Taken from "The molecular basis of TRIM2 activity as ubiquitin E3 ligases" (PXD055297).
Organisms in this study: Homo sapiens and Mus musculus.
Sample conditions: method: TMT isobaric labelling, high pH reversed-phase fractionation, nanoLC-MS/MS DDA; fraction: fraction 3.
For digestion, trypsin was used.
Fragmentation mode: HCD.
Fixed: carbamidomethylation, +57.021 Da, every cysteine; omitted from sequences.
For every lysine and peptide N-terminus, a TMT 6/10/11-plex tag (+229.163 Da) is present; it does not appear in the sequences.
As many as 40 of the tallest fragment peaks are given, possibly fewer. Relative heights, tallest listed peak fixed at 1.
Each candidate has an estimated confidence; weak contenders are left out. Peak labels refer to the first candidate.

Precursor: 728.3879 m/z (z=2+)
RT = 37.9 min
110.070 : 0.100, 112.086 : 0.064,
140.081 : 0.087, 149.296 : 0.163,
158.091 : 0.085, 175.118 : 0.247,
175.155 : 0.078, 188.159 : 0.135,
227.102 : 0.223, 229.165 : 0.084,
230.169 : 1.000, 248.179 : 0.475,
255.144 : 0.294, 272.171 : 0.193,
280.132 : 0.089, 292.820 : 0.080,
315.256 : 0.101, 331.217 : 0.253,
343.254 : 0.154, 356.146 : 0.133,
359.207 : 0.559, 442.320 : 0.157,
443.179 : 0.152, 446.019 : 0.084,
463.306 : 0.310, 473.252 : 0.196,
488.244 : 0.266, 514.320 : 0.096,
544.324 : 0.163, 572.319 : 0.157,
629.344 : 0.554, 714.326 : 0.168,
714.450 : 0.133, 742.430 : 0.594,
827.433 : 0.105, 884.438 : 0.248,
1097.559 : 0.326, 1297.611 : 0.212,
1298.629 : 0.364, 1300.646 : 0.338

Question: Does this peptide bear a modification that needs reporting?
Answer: No modification to report.

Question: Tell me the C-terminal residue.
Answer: The residue is arginine (R).

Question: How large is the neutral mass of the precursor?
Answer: M = (m/z − 1.00728) × 2 = 1454.761 Da.

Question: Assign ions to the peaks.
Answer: 175.118 y_1, 272.171 y_2, 488.244 y_4, 714.326 y_6, 827.433 y_7, 884.438 y_8, 359.207 b_1, 473.252 b_2, 572.319 b_3, 629.344 b_4, 742.430 b_5, 1097.559 b_8, 158.091 y_1-17, 255.144 y_2-17, 331.217 a_1, 544.324 a_3, 227.102 int(PE), 356.146 int(PEE), 112.086 imm. R-17, 230.169 intact tag

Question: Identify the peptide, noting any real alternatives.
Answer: ENVGLPEESPR (confidence 99%)

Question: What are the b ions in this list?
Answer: b1, b2, b3, b4, b5 and b8.

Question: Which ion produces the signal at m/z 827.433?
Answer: m/z 827.433 = y_7; the last 7 residues (LPEESPR), charge 1+.